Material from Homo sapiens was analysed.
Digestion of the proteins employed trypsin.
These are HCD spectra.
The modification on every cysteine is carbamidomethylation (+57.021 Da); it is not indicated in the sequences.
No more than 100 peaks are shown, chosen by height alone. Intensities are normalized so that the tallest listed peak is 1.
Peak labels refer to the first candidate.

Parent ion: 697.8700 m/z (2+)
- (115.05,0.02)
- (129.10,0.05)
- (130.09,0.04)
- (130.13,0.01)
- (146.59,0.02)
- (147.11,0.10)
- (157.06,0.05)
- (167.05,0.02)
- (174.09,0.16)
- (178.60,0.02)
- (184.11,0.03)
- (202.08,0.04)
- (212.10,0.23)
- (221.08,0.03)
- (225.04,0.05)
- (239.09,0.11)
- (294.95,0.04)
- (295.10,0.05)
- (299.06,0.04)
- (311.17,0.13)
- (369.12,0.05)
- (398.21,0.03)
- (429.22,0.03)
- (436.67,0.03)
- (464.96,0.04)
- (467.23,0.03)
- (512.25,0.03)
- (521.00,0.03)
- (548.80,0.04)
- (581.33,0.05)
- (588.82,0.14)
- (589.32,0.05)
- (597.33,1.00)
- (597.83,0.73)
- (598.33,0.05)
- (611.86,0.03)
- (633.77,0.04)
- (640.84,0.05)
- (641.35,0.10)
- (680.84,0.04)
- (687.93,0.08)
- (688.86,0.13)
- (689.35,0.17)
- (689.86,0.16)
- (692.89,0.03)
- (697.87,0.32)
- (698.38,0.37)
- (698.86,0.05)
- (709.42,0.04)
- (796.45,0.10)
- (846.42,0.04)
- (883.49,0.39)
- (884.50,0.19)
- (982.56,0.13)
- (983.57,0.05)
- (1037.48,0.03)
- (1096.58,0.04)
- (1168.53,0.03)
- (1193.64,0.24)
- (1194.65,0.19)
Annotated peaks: y1 147.11; y5 581.33; y6 709.42; y7 796.45; y8 883.49; y9 982.56; y10²⁺ 548.80; y11 1193.64; y11²⁺ 597.33; y12²⁺ 640.84; b2 202.08; b5 512.25; y1-H2O 129.10; y1-NH3 130.09; a2 174.09; precursor-H2O²⁺ 688.86; precursor-NH3²⁺ 689.35; precursor²⁺ 697.87; int. PN-CO 184.11; int. PN 212.10; int. PNV 311.17; y11²⁺ iso1 597.83; y11²⁺ iso2 598.33; precursor-NH3²⁺ iso1 689.86; y8 iso1 884.50
Ranked matches:
1. NSPNVSSKSFSLK - very strong, 99%
Chemical formula: C60H99N17O21
Error: +3.8 ppm